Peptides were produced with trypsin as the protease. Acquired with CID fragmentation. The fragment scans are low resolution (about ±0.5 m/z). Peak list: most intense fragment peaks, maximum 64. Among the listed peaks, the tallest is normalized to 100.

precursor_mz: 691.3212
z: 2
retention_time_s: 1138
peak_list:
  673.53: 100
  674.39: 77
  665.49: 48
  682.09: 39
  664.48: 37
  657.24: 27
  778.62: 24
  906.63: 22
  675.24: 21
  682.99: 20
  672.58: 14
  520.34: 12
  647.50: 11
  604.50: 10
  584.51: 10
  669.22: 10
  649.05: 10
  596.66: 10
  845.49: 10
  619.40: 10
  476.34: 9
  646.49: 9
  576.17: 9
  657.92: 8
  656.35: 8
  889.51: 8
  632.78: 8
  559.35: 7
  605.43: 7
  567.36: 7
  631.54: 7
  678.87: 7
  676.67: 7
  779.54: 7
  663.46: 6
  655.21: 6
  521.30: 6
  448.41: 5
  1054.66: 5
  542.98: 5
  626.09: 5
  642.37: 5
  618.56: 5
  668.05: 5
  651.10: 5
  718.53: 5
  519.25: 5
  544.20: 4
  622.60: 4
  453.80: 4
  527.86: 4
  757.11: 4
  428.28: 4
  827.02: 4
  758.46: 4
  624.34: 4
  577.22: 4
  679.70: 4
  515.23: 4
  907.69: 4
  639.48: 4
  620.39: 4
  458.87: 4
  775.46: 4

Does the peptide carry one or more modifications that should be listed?
No.

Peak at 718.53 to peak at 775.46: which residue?
For a gap of 56.93, the match is glycine (G), with residue mass 57.02.

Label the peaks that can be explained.
p-18^2	682.09
y_7	664.48
y_8	778.62
y_9	906.63
y_5	520.34
y_7-17	647.50
b_5	604.50
y_11^2	584.51
b_8-17	845.49
b_4	476.34
y_7-18	646.49
y_9-17	889.51
y_8 isotope	779.54
y_5 isotope	521.30
a_4	448.41
b_6	718.53
b_7-17	758.46
y_9 isotope	907.69
b_7	775.46

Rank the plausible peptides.
VDNFQNGSGNTTK - firm

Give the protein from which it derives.
Dolichyl-phosphate-mannose-protein mannosyltransferase (SAMN02745229_02871, A0A1M6A3T1, Butyrivibrio fibrisolvens), residues 357 to 369.

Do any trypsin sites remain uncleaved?
There are none.

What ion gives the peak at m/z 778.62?
The m/z 778.62 peak is y_8, meaning the last 8 residues (NGSGNTTK), charge 1+.

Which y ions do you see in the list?
y5, y7, y8, y9 and y11.